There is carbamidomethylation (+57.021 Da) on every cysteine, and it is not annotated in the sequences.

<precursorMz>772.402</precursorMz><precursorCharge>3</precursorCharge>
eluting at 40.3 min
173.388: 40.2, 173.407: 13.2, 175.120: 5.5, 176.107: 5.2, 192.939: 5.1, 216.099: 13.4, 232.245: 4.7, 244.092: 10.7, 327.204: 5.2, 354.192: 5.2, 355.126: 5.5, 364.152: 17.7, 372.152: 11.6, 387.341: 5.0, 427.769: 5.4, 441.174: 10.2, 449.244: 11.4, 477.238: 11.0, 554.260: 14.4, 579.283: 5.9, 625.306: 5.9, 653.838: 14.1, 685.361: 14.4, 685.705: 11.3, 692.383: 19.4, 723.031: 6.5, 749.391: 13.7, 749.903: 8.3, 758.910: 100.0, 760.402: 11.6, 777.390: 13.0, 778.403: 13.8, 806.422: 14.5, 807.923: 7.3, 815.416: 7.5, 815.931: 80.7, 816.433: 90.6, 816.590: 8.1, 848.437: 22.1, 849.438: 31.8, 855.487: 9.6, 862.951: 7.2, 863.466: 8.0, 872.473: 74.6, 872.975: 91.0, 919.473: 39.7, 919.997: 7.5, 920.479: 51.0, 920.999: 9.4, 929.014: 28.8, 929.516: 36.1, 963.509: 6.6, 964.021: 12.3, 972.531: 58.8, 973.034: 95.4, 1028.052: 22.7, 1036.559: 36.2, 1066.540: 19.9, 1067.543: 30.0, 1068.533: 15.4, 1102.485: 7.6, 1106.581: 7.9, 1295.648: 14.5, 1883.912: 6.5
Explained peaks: y13++ = 758.910, y17++ isotope = 973.034, y15++ isotope = 872.975, y14++ isotope = 816.433, y14++ = 815.931, y15++ = 872.473, y17++ = 972.531, y18++ = 1036.559, y16++ isotope = 929.516, y16++ = 929.014, y18-NH3++ = 1028.052, b5-H2O = 554.260, b6 = 685.361, y11++ = 653.838, a2 = 216.099, y17-NH3++ = 964.021, b3 = 372.152, b2 = 244.092, b4-H2O = 441.174, y13-H2O++ = 749.903, y15-H2O++ = 863.466, y1 = 175.120, b3-NH3 = 355.126
Proposed peptide: NEQSLLNPIGINCIRP[+15.9949]FGTR
Assignment confidence: 60%
Observed mass: 2314.184 Da

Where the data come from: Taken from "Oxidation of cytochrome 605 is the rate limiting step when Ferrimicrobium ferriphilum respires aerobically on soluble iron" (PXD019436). The origin of the sample is Ferrimicrobium acidiphilum DSM 19497. Proteolysis was carried out with trypsin. The spectra come from Orbitrap Fusion, and fragmentation was by HCD.